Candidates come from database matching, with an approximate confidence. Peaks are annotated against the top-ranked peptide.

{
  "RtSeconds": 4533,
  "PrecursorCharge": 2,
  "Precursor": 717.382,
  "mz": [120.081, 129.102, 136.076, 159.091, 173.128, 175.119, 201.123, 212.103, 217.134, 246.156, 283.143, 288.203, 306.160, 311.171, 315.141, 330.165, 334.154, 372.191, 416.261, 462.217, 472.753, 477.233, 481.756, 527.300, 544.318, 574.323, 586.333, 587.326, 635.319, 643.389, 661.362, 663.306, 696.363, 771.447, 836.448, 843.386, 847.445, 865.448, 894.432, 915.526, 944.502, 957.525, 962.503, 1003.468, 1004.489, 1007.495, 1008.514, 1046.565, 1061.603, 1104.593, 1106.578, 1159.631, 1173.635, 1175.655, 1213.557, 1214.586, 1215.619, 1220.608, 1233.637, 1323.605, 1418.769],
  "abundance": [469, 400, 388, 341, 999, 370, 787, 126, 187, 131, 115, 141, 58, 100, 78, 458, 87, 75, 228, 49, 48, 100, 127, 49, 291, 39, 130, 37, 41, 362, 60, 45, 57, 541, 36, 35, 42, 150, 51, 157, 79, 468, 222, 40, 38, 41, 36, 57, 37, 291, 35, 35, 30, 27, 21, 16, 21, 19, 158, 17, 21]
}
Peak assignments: {"175.12": "y1 +R", "246.16": "y2 +A", "416.26": "y4 +GL", "544.32": "y5 +Q", "643.39": "y6 +V", "771.45": "y7 +Q", "957.53": "y8 +W", "1104.59": "y9 +F", "1233.64": "y10 +E", "201.12": "b2 +SL", "330.17": "b3 +E", "477.23": "b4 +F", "663.31": "b5 +W", "1215.62": "y10-18", "173.13": "a2", "635.32": "a5", "306.16": "internal FW-28", "334.15": "internal FW", "462.22": "internal FWQ", "120.08": "imm F", "159.09": "imm W"}
Candidate: SLEFWQVQGLAR
Probability correct: 0.99
Also possible: none
Mods: none
Theoretical neutral mass: 1432.7463 Da
Intensity explained: 65%
Cleavages seen: 9 of 11
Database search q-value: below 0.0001
Measured neutral mass: 1432.749 Da
Residues the ladder does not order: S1-L2, G9-L10

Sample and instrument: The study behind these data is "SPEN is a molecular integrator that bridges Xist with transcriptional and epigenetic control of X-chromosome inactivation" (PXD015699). In terms of species, the sample is from Mus musculus. Sample details: material: nuclear extract; extract: GFP-trap immunoprecipitate. Enzymatic digestion was performed using trypsin. The instrument in this experiment was Q Exactive HF-X; ions were fragmented by HCD.